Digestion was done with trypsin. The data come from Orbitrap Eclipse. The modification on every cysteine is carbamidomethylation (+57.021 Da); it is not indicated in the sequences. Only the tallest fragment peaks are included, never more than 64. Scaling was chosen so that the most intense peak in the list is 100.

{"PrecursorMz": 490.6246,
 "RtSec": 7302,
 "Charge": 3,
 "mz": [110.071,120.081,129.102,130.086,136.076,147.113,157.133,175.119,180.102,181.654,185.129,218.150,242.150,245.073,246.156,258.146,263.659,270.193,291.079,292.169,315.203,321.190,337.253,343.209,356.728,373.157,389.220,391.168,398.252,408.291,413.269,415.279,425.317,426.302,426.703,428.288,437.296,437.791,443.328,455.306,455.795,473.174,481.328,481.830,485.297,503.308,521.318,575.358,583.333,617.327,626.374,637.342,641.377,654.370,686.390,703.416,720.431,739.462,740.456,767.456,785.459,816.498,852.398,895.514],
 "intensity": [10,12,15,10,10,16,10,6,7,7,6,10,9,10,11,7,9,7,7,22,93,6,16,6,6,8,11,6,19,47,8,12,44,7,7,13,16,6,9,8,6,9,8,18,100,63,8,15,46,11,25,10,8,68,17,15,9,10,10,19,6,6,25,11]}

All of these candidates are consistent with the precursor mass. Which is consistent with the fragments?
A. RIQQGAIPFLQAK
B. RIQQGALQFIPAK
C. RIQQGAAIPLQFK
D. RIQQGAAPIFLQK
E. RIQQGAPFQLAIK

B, peptide RIQQGALQFIPAK.

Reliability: 0.99
Assigned peaks: [(315.203, "y3"), (654.370, "b6"), (583.333, "b5"), (626.374, "a6"), (292.169, "b5(2+)"), (767.456, "b7"), (398.252, "b3"), (686.390, "y6-NH3"), (147.113, "y1"), (703.416, "y6"), (575.358, "y5"), (129.102, "y1-H2O"), (428.288, "y4"), (120.081, "immonium F"), (895.514, "b8"), (389.220, "LQF internal"), (130.086, "y1-NH3"), (739.462, "a7"), (218.150, "y2"), (637.342, "b6-NH3"), (263.659, "b4(2+)"), (242.150, "GAL internal"), (270.193, "b2"), (816.498, "y7")]